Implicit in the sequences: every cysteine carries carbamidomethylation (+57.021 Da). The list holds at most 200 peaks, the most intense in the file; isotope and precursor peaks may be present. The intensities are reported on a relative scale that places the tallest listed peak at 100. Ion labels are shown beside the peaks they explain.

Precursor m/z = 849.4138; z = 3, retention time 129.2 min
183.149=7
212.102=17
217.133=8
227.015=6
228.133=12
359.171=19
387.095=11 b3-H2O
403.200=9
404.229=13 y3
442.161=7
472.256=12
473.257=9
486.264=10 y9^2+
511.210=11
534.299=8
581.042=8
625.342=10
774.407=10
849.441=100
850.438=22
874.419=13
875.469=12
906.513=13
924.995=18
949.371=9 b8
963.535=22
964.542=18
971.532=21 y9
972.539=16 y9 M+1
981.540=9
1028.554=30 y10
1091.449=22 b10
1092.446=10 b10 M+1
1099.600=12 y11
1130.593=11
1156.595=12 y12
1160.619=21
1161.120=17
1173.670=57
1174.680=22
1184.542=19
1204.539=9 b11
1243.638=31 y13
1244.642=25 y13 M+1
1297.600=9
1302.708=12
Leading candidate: EDCPGLNYAALVSGAGPSQAALWAK
Posterior probability: 90%
PTMs: only the fixed ones
Calculated mass: 2545.2271 Da
Source protein: Nicotinate-nucleotide pyrophosphorylase [carboxylating] (QPRT, Q15274)
Residues: 25-49
Taxon: Homo sapiens
Measured neutral mass: 2545.220 Da
Probably mixed in: LNPNFLVDFGKEPLGPALAHELR/3 at m/z 849.79, with 228.133 -> b2; 625.342 -> y5; 906.513 -> y8; 963.535 -> y9; 1173.670 -> y11; 1302.708 -> y12

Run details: The sample is from Homo sapiens. Recorded for this sample: material: retinal pigment epithelium, organelle-enriched fraction; clinical group: early AMD (Minnesota Grading System stage 2). Digestion protease: trypsin. The instrument in this experiment was Orbitrap Fusion Lumos.